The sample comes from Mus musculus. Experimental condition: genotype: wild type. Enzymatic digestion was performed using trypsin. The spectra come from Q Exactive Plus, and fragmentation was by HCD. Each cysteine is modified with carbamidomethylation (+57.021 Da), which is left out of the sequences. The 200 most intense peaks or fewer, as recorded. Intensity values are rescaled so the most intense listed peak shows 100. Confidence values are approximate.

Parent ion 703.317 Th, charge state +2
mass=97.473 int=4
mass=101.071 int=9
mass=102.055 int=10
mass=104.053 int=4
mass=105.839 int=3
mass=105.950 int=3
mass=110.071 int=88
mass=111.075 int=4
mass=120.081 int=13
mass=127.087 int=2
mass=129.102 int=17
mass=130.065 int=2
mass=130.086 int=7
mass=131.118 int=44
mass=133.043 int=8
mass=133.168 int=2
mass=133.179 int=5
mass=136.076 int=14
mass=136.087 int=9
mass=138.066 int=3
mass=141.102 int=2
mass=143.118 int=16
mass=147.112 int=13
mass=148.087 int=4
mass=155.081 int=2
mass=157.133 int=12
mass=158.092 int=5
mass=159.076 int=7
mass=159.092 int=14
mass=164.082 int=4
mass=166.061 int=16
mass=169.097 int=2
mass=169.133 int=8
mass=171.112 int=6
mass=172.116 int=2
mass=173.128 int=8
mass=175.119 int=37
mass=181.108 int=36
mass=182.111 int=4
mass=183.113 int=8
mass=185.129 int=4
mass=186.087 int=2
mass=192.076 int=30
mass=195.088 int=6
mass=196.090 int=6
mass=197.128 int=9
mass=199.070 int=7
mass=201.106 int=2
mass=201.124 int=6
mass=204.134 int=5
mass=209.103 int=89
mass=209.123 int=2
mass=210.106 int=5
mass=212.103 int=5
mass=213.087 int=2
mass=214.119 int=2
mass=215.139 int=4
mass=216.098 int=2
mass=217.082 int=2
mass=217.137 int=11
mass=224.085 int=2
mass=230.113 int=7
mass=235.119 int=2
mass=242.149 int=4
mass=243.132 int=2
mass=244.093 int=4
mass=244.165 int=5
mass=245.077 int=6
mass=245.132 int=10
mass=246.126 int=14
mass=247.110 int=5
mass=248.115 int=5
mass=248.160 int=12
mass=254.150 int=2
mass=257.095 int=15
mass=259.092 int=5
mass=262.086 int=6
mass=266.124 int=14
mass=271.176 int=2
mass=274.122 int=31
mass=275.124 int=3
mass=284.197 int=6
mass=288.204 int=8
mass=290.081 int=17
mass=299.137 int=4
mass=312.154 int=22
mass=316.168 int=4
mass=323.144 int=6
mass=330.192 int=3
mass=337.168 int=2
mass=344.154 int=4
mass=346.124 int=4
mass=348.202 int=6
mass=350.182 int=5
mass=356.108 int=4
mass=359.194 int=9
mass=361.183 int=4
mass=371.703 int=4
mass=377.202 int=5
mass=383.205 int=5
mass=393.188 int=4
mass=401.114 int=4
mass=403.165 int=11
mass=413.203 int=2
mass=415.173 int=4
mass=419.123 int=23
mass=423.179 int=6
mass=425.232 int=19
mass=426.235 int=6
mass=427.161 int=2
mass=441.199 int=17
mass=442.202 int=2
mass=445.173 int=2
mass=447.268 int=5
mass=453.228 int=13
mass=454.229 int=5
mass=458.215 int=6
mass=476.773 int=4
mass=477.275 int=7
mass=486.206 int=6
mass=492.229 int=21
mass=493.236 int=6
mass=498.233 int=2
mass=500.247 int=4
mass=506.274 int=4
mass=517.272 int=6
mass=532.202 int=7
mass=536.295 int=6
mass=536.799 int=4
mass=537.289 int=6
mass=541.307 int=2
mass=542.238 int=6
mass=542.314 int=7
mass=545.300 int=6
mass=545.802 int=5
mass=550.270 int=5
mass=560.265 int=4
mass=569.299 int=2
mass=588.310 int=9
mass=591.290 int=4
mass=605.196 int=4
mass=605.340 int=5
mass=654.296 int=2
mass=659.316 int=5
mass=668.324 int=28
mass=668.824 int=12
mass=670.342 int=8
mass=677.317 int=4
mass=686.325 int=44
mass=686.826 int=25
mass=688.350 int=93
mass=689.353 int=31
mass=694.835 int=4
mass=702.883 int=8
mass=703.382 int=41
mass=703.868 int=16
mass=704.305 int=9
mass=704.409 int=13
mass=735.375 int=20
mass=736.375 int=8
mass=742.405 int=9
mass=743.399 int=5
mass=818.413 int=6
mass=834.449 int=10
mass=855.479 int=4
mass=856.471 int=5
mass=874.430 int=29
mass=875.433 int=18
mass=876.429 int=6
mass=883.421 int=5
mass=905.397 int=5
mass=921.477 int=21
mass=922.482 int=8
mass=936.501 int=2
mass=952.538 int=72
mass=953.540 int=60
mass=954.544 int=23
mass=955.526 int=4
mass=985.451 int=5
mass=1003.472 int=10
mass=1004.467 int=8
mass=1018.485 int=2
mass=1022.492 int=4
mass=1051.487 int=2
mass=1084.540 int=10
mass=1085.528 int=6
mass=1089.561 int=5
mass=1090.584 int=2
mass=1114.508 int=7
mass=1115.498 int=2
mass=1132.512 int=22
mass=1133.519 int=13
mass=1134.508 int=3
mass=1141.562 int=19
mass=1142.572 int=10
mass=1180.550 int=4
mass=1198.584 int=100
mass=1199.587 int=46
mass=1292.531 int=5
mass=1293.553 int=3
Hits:
1. LCEEWPVDETK, 0.99
Modified residues: only the fixed ones
Backbone bonds with an ion: 8 of 10
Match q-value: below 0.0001
Taxon: Mus musculus
Neutral mass: 1404.619 Da
Order not shown by the fragments: L1-C2, P6-V7
Explained peaks:
688.350 y6
689.353 y6 isotope
274.122 b2
874.430 y7
419.123 internal CEE
1132.512 y9
312.154 internal PVD
492.229 y4
875.433 y7 isotope
129.102 y1-H2O
441.199 internal PVDE
159.092 Imm-W
246.126 a2
147.112 y1
1133.519 y9 isotope
248.160 y2
403.165 b3
1003.472 y8
102.055 Imm-E
359.194 y3-H2O
133.043 Imm-C(cam)
670.342 y6-H2O
1004.467 y8 isotope
130.086 y1-NH3
532.202 b4
1114.508 y9-H2O
493.236 y4 isotope
876.429 y7 2nd isotope
377.202 y3
383.205 internal WPV
401.114 internal CEE-H2O
346.124 internal DET
275.124 b2 isotope
445.173 internal EEW
498.233 internal WPVD
442.202 internal PVDE isotope
427.161 internal EEW-H2O